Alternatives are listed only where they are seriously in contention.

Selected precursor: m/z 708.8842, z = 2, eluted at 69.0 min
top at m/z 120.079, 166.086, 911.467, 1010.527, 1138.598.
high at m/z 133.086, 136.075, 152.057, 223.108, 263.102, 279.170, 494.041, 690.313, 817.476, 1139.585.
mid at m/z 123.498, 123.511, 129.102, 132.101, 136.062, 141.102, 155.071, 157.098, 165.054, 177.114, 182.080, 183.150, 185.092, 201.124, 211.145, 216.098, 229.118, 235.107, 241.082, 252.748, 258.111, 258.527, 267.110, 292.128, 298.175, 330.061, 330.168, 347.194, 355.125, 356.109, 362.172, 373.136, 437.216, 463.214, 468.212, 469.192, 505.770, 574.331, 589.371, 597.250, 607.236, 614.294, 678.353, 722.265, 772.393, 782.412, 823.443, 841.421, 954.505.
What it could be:
1. SPLYLAHEVQLF (0.99)
Modifications: none; Error: +6.3 ppm; Intensity explained: 48%; Backbone bonds with an ion: 9 of 11; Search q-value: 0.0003; From protein: Lymphotoxin-alpha (LTA, P01374); Organism: Homo sapiens
Matched peaks:
m/z 166.086: y1
m/z 279.170: y2
m/z 772.393: y6
m/z 185.092: b2
m/z 298.175: b3
m/z 574.331: b5
m/z 782.412: b7
m/z 911.467: b8
m/z 1010.527: b9
m/z 505.770: b9 2+
m/z 1138.598: b10
m/z 157.098: a2
m/z 183.150: internal PL-CO
m/z 201.124: internal EV-CO
m/z 211.145: internal PL
m/z 229.118: internal EV
m/z 267.110: internal HE
m/z 437.216: internal AHEV
m/z 120.079: imm(F)
m/z 136.075: imm(Y)

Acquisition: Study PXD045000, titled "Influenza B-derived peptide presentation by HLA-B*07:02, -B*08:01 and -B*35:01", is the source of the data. Sample species: Homo sapiens. Recorded for this sample: strain: C1R.B*35:01; material: B-lymphoblastoid cells; genotype: transfected with HLA-B*35:01; treatment: uninfected; extract: HLA class I peptides immunopurified with W6/32 antibody; fraction: pool 1. Enzyme: none (no digestion step). Recorded on Q Exactive.